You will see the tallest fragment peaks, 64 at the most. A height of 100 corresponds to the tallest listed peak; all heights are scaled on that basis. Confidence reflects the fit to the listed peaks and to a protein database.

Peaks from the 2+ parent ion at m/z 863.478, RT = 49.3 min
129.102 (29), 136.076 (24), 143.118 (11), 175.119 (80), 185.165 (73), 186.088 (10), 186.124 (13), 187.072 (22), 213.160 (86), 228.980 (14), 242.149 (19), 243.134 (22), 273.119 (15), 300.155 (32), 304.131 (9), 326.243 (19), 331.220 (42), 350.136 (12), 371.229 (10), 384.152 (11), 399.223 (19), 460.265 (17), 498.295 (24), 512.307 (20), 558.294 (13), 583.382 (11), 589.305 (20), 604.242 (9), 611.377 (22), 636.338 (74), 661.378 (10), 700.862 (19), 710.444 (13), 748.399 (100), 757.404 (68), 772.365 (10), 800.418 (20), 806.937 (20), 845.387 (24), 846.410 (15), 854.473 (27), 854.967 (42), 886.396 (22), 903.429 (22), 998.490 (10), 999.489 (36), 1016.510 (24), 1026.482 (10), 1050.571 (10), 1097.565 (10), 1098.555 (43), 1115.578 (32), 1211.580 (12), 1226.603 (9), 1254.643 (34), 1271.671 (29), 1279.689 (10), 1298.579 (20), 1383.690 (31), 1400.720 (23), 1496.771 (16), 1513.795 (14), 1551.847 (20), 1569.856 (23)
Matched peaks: 175.119 [y1 +R] | 331.220 [y2 +R] | 460.265 [y3 +E] | 589.305 [y4 +E] | 903.429 [y7 +NAE] | 1016.510 [y8 +L] | 1115.578 [y9 +V] | 558.294 [y9++] | 1271.671 [y11 +GV] | 636.338 [y11++] | 1400.720 [y12 +E] | 700.862 [y12++] | 1513.795 [y13 +I] | 757.404 [y13++] | 806.937 [y14++ +V] | 213.160 [b2 +LV] | 326.243 [b3 +I] | 512.307 [b5 +EG] | 611.377 [b6 +V] | 710.444 [b7 +V] | 1551.847 [b14] | 772.365 [y6-NH3] | 886.396 [y7-NH3] | 999.489 [y8-NH3] | 1097.565 [y9-H2O] | 1098.555 [y9-NH3] | 1254.643 [y11-NH3] | 1383.690 [y12-NH3] | 1496.771 [y13-NH3] | 748.399 [y13-H2O++] | 185.165 [a2] | 583.382 [a6] | 854.473 [parent-H2O++] | 854.967 [parent-NH3++] | 186.088 [int. NA] | 187.072 [int. EG] | 243.134 [int. IE] | 300.155 [int. IEG] | 399.223 [int. VIEG]
Rank 1: LVIEGVVLNAEEERR
How sure: 99%
Modifications: none
Calculated monoisotopic mass: 1724.9421 Da
Share of listed intensity explained: 77%
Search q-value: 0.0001
Measured neutral mass: 1724.941 Da
Order not shown by the fragments: N9-E11

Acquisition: Sample details: organism: Metallosphaera javensis; material: whole cells; treatment: none (host monoculture). Digestion of the proteins employed trypsin. Tandem mass spectra were obtained on Orbitrap Exploris 480 by means of HCD fragmentation.